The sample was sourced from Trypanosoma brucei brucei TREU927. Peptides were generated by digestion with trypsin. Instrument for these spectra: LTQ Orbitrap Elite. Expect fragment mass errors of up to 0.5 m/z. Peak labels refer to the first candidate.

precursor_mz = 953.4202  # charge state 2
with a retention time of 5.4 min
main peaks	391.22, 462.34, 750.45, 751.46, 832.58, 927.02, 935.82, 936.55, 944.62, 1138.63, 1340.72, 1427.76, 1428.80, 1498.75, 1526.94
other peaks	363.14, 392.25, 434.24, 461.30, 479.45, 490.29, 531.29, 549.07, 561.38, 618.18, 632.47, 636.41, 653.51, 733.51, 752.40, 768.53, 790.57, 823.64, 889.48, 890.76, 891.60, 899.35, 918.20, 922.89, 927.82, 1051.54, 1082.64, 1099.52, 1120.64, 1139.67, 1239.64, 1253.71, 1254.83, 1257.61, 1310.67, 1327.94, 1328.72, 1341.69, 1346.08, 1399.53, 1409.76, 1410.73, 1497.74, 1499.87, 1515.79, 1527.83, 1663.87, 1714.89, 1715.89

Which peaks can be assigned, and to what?
y(3)	391.22
y(4)	490.29
y(5)	561.38
y(6)	632.47
y(7)	733.51
y(8)	790.57
y(9)	891.60
y(10)	1051.54
y(11)	1138.63
y(12)	1253.71
y(13)	1340.72
y(14)	1427.76
y(15)	1526.94
y(16)	1663.87
y(16)++	832.58
y(17)++	889.48
b(4)	479.45
b(6)	653.51
b(7)	768.53
b(15)	1515.79
y(11)-H2O	1120.64
y(14)-H2O	1409.76
b(3)-NH3	363.14
b(4)-H2O	461.30
b(4)-NH3	462.34
b(6)-NH3	636.41
b(7)-H2O	750.45
b(10)-NH3	1099.52
b(12)-NH3	1257.61
b(13)-NH3	1328.72
b(15)-H2O	1497.74
b(15)-NH3	1498.75
b(17)-NH3	1714.89
precursor-H2O++	944.62
y(3) iso1	392.25
y(11) iso1	1139.67
y(12) iso1	1254.83
y(13) iso1	1341.69
y(14) iso1	1428.80
b(15)-NH3 iso1	1499.87
y(15) iso1	1527.83
b(17)-NH3 iso1	1715.89

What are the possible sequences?
QNHVSSDSC[+57.0215]TGTAAVSER
Posterior probability: 0.99